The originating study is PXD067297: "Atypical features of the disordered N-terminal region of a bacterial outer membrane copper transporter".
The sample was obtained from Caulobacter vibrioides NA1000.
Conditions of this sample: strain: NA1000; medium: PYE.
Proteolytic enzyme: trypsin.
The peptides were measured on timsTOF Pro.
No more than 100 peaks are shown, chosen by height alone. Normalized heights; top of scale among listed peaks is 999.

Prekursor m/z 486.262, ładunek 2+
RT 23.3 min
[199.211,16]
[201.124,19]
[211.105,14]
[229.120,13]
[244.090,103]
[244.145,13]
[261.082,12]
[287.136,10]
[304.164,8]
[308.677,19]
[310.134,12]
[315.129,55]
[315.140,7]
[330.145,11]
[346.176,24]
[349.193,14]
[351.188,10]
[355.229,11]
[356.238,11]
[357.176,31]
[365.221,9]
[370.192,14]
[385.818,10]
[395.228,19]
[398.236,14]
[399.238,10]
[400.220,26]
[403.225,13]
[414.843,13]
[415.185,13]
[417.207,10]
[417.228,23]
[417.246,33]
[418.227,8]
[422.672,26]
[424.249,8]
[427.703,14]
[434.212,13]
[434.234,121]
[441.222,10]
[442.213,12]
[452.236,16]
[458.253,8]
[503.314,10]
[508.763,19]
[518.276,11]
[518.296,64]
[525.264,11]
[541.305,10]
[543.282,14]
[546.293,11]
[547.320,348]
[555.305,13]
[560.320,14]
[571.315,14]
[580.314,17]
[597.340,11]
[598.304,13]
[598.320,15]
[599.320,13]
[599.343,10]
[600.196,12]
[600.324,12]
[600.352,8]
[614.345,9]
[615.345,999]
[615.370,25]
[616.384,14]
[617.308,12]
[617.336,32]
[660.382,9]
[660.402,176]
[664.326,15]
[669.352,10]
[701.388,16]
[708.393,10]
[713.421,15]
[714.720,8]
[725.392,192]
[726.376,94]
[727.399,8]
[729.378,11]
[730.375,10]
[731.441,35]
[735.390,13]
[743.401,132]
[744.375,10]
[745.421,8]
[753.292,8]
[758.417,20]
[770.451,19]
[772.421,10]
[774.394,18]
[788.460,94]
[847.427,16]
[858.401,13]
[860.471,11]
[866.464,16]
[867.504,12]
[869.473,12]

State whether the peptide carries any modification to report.
No modification to report.

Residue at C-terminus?
The residue is arginine (R).

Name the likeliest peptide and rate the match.
DLQPTLER 99%

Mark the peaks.
a2 = 201.12 | b2-H2O = 211.11 | b2 = 229.12 | y2-NH3 = 287.14 | y2 = 304.16 | b3 = 357.18 | y3-H2O = 399.24 | y3-NH3 = 400.22 | y3 = 417.25 | y4 = 518.30 | y5-H2O = 597.34 | y5-NH3 = 598.32 | y5 = 615.35 | y6-H2O = 725.39 | y6-NH3 = 726.38 | y6 = 743.40

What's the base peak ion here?
mz=615.345; ion=y5; description=the last 5 residues (PTLER), charge 1+

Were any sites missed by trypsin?
Count: 0.

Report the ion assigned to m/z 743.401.
That's y6 at m/z 743.401, in other words the last 6 residues (QPTLER), charge 1+.

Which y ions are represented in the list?
y2, y3, y4, y5 and y6.